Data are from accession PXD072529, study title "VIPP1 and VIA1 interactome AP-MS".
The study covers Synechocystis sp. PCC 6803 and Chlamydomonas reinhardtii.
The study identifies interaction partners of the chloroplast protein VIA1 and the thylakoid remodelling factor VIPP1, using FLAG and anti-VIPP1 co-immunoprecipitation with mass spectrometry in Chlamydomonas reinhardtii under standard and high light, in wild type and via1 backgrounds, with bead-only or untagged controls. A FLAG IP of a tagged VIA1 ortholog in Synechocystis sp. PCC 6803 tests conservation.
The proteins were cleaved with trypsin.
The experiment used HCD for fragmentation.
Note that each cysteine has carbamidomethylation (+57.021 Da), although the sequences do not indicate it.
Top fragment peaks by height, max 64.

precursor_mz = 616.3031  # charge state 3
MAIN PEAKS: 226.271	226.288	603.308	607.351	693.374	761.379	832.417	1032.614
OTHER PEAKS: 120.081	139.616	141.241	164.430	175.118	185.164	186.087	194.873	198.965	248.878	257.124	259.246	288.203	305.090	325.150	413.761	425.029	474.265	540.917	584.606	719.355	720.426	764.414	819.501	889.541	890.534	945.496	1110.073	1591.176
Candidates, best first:
- SCGLVEAGQLASAEGELR (fairly high)
Modified residues: only the fixed ones | Chemical formula: C75H127N23O29S | Matched intensity: 29% | Backbone bonds with an ion: 8 of 17 | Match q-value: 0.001 | Protein match: Signal recognition particle subunit SRP72 (CHLRE_03g182500v5, A8JH66) | Residues: 188-205 | Measured neutral mass: 1845.887 Da | Order not shown by the fragments: S1-G3, L4-Q9, S12-A13, G15-E16
Marked peaks: y1 (175.12), internal-AGQ (257.12), y2 (288.20), b3 (305.09), y4 (474.27), y5 (603.31), y7 (761.38), y8 (832.42), y9 (945.50)